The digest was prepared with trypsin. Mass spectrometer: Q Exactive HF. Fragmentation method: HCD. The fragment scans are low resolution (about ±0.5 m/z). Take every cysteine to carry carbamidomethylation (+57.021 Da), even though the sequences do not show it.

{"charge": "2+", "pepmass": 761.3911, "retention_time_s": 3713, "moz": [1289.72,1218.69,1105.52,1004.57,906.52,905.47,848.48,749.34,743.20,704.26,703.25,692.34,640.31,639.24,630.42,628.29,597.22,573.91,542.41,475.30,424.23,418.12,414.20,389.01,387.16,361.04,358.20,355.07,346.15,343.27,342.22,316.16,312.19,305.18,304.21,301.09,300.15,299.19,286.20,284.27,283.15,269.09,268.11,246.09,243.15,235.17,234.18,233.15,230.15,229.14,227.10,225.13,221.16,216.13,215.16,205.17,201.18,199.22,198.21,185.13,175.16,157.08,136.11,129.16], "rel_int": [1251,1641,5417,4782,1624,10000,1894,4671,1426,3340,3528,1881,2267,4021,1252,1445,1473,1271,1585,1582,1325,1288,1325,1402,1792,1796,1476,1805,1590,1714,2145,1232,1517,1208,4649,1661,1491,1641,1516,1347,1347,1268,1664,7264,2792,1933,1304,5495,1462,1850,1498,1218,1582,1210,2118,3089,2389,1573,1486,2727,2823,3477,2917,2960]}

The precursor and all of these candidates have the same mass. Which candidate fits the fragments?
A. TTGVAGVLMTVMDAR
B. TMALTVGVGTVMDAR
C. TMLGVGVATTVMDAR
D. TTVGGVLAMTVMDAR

Answer: B, TMALTVGVGTVMDAR. b and y ions matched in the spectrum: 4 for A, 14 for B, 7 for C and 5 for D.

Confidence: confident
Identified fragments:
175.16  y1
246.09  y2
692.34  y6
749.34  y7
848.48  y8
905.47  y9
1004.57  y10
1105.52  y11
1218.69  y12
1289.72  y13
233.15  b2
304.21  b3
157.08  y1-H2O
229.14  y2-NH3
215.16  b2-H2O
286.20  b3-H2O
205.17  a2
906.52  y9 M+1